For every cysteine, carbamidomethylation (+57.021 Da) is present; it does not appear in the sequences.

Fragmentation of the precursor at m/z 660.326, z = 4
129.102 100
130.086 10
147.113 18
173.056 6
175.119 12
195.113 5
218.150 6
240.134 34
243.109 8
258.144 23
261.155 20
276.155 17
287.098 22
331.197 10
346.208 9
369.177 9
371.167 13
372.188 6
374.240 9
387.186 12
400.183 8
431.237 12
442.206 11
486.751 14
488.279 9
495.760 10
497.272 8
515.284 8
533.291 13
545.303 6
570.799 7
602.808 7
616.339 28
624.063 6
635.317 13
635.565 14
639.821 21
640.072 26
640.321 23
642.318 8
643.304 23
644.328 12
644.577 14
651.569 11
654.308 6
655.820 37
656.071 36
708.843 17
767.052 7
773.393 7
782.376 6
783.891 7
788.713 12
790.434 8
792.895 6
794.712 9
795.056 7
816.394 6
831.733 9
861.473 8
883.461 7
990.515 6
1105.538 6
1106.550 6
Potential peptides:
  EKEKKEEEKM(+15.99)EVDEAEKKEEK (very high)
Calculated mass: 2637.2691 Da
Share of listed intensity explained: 53%
Bond coverage: 12 of 20
Protein's organism: Homo sapiens
Measured neutral mass: 2637.275 Da
Order not shown by the fragments: E1-K2, K5-E11, K18-E19
Identified fragments:
129.102 100 y1-H2O
130.086 10 y1-NH3
147.113 18 y1
173.056 6 ?
175.119 12 ?
195.113 5 ?
218.150 6 ?
240.134 34 b2-H2O
243.109 8 ?
258.144 23 b2
261.155 20 ?
276.155 17 y2
287.098 22 ?
331.197 10 y5^2+
346.208 9 ?
369.177 9 ?
371.167 13 ?
372.188 6 ?
374.240 9 ?
387.186 12 b3
400.183 8 ?
431.237 12 y7^2+
442.206 11 ?
486.751 14 y8-H2O^2+
488.279 9 ?
495.760 10 y8^2+
497.272 8 b4-H2O
515.284 8 b4
533.291 13 y4
545.303 6 ?
570.799 7 b9-H2O^2+
602.808 7 y10^2+
616.339 28 ?
624.063 6 ?
635.317 13 ?
635.565 14 ?
639.821 21 ?
640.072 26 ?
640.321 23 ?
642.318 8 ?
643.304 23 ?
644.328 12 prec-CH4SO^4+
644.577 14 prec-CH4SO^4+ M+1
651.569 11 ?
654.308 6 ?
655.820 37 prec-H2O^4+
656.071 36 prec-NH3^4+
708.843 17 b11-H2O^2+
767.052 7 ?
773.393 7 y6-NH3
782.376 6 ?
783.891 7 ?
788.713 12 ?
790.434 8 y6
792.895 6 ?
794.712 9 ?
795.056 7 ?
816.394 6 ?
831.733 9 ?
861.473 8 y7
883.461 7 b7-H2O
990.515 6 y8
1105.538 6 y9
1106.550 6 y9 M+1

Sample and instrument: Species of origin: Homo sapiens. The sample: clinical group: histologically normal; time: fetal; material: heart; extract: basic reversed-phase peptide fractionation; method: basic reversed-phase fractionation, LTQ Orbitrap Elite; fraction: 21. Digestion of the proteins employed trypsin. Peptides were fragmented with HCD.